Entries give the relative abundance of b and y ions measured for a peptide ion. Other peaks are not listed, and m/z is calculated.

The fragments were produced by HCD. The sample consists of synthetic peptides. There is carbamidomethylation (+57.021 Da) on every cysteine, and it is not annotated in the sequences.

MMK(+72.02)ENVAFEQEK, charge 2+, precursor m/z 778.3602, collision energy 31
147.11 31 y1+
263.09 21 b2+
276.16 5 y2+
404.21 6 y3+
463.20 23 b3+
512.24 1 b8++
533.26 100 y4+
592.25 2 b4+
647.32 1 y10++
680.33 18 y5+
705.31 3 b11++
712.84 1 y11++
751.36 27 y6+
805.36 1 b6+
850.43 6 y7+
876.40 1 b7+
964.47 14 y8+
1093.52 28 y9+
1293.63 12 y10+
1424.67 1 y11+

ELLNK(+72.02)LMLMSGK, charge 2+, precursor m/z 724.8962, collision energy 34
147.11 31 y1+
204.13 38 y2+
243.13 74 b2+
291.17 79 y3+
356.22 7 b3+
422.21 55 y4+
470.26 10 b4+
535.29 58 y5+
666.33 92 y6+
670.38 6 b5+
779.42 100 y7+
979.53 40 y8+
1093.57 67 y9+
1206.66 32 y10+

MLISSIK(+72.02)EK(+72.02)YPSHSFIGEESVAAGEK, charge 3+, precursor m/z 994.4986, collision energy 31
147.11 7 y1+
245.13 100 b2+
276.16 7 y2+
333.18 23 y3+
358.22 23 b3+
404.21 10 y4+
445.25 14 b4+
475.25 27 y5+
532.28 6 b5+
661.35 6 y7+
790.39 10 y8+
822.90 16 y16++
845.48 1 b7+
873.44 6 b14++
904.43 7 y17++
919.44 5 y9+
976.46 22 y10+
1004.49 10 y18++
1069.01 8 y19++
1089.54 4 y11+
1096.55 1 b18++
1161.07 3 b19++
1169.07 12 y20++
1174.64 2 b9+
1225.61 7 y21++
1236.61 6 y12+
1269.12 2 y22++
1289.64 1 b22++
1312.64 8 y23++
1323.64 9 y13+
1547.73 1 y15+
1644.79 16 y16+
1745.88 1 b14+
1807.85 1 y17+

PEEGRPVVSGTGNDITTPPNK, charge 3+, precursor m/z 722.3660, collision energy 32
131.08 2 y2++
147.11 13 y1+
227.10 26 b2+
228.13 1 y4++
261.16 5 y2+
329.18 1 y6++
356.15 8 b3+
358.21 8 y3+
383.20 10 b7++
413.17 1 b4+
432.73 12 b8++
455.26 100 y4+
476.25 5 b9++
528.77 1 y10++
555.28 10 b11++
556.31 18 y5+
569.27 9 b5+
579.29 3 y11++
583.79 1 b12++
640.82 5 b13++
657.36 26 y6+
666.32 1 b6+
698.33 23 b14++
750.39 1 y15++
754.87 1 b15++
765.39 8 b7+
770.44 9 y7+
805.39 4 b16++
855.92 1 b17++
864.46 7 b8+
885.47 11 y8+
904.44 1 b18++
905.48 7 y18++
951.49 6 b9+
970.00 15 y19++
999.51 5 y9+
1008.51 7 b10+
1034.52 6 y20++
1056.53 8 y10+
1109.56 5 b11+
1157.58 2 y11+
1166.58 2 b12+
1214.60 2 y12+
1280.62 4 b13+
1301.63 4 y13+
1395.65 5 b14+
1400.70 1 y14+
1508.73 1 b15+

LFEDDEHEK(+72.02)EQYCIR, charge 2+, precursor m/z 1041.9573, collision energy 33
175.12 100 y1+
261.16 51 b2+
288.20 25 y2+
505.23 32 b4+
620.26 34 b5+
886.36 57 b7+
1015.40 74 b8+
1215.52 31 b9+
1344.56 36 b10+

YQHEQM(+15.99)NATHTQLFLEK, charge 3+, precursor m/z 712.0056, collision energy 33
147.11 100 y1+
276.16 41 y2+
292.13 46 b2+
389.24 25 y3+
429.19 33 b3+
508.28 26 y8++
536.31 14 y4+
558.23 12 b4+
649.39 15 y5+
743.31 26 b12++
799.85 39 b13++
878.50 37 y7+
921.94 35 y15++
1015.56 29 y8+
1116.60 18 y9+

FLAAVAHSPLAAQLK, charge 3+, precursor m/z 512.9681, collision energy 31
147.11 100 y1+
260.20 9 y2+
261.16 42 b2+
332.20 7 b3+
370.74 5 y7++
388.26 2 y3+
403.23 5 b4+
459.29 8 y4+
482.78 20 y9++
504.29 16 b10++
518.30 10 y10++
530.33 7 y5+
567.84 6 y11++
603.35 15 y12++
638.87 44 y13++
695.41 6 y14++
740.47 30 y7+
797.43 1 b8+
827.50 23 y8+
964.56 15 y9+
1035.59 4 y10+
1149.64 1 b12+

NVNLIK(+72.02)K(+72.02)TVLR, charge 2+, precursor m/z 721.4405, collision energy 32
175.12 100 y1+
214.12 71 b2+
288.20 32 y2+
328.16 49 b3+
387.27 10 y3+
441.25 17 b4+
488.32 20 y4+
528.31 6 b8++
554.33 8 b5+
688.44 23 y5+
888.55 57 y6+
954.56 4 b7+
1001.64 41 y7+
1114.72 21 y8+
1228.76 31 y9+
1327.83 4 y10+